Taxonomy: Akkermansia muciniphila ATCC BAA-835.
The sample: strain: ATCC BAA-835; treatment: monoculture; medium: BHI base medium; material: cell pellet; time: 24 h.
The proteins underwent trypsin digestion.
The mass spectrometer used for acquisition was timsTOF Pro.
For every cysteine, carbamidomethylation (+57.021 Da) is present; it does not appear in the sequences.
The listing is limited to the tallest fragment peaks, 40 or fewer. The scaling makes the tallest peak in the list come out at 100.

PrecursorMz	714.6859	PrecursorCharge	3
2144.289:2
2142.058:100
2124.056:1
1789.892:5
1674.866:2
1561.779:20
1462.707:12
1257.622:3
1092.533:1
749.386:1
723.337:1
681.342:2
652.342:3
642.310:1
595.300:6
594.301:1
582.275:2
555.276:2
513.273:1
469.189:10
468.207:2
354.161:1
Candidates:
#1 QLED[Dehydrated]IVCIPHEEAIHASAK 0.40
#2 QLE[Dehydrated]DIVCIPHEEAIHASAK 0.15
#3 something else 0.45
The peaks do not settle the modification site.
Fragment annotation (top candidate): b3-NH3 354.161; b4 468.207; y5 513.273; b10²⁺ 594.301; y11²⁺ 595.300; b12²⁺ 723.337; y10 1092.533; y13 1462.707; y14 1561.779; y15 1674.866; precursor 2142.058